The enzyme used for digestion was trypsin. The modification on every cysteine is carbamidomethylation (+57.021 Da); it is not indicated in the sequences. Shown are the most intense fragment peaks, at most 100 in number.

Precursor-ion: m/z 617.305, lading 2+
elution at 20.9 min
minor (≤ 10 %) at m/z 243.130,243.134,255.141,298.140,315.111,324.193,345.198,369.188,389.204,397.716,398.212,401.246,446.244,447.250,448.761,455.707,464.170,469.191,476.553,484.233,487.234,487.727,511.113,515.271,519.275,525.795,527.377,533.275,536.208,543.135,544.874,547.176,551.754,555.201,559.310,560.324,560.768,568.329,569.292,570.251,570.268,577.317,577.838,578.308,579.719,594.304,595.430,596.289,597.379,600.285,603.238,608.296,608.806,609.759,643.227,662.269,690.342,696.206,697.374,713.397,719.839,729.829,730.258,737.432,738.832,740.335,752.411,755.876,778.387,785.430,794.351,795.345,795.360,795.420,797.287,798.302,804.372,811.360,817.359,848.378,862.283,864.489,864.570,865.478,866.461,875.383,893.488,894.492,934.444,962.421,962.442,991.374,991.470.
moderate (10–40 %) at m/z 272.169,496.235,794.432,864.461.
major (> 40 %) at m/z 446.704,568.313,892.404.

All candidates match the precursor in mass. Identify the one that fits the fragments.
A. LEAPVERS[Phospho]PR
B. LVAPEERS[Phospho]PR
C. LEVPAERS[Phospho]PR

Candidate C: LEVPAERS[Phospho]PR.

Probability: 99%
Peak labels: 568.313 is prec-98(2+) | 892.404 is y7 | 446.704 is y7(2+) | 864.461 is b8-98 | 272.169 is y2 | 794.432 is y7-98 | 496.235 is y8(2+) | 447.250 is y8-98(2+) | 608.296 is prec-18(2+) | 487.727 is y8-17(2+) | 962.442 is b8 | 991.470 is y8 | 551.754 is y9-18(2+) | 397.716 is y7-98(2+) | 560.768 is y9(2+) | 324.193 is b3-18 | 298.140 is PAE internal | 487.234 is y8-18(2+) | 795.345 is y6 | 243.134 is b2 | 255.141 is y2-17 | 893.488 is y8-98 | 795.420 is b7 | 875.383 is y7-17 | 697.374 is y6-98